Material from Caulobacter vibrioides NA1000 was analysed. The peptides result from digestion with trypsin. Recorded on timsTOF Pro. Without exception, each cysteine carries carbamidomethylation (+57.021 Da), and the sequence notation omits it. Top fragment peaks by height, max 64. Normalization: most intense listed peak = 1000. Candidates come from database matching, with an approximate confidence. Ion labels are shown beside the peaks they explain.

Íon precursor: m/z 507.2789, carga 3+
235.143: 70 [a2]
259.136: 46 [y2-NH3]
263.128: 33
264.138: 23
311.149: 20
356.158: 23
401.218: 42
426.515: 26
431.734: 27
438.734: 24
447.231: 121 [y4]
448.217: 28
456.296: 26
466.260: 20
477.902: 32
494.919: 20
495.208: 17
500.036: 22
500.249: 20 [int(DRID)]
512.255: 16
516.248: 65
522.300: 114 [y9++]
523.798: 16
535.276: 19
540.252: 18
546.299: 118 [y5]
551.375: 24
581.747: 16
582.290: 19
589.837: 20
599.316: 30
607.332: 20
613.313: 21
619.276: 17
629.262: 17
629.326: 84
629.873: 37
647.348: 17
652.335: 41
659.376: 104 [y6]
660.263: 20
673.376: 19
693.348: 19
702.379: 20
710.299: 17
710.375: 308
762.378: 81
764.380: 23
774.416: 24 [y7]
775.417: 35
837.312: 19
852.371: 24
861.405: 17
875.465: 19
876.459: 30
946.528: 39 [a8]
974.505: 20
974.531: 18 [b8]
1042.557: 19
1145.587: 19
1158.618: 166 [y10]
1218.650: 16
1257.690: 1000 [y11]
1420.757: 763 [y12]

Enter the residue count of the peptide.
13 amino acid residues.

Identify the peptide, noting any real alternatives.
VYVDRIDIVGNTR
ID confidence: very strong
Other possibilities: none

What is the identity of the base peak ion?
You are looking at y11 at m/z 1257.690, which corresponds to the last 11 residues (VDRIDIVGNTR), charge 1+.

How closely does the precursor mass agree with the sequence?
The expected m/z is 507.2791, making the error -0.4 ppm.

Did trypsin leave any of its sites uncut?
The count is 1, after R5.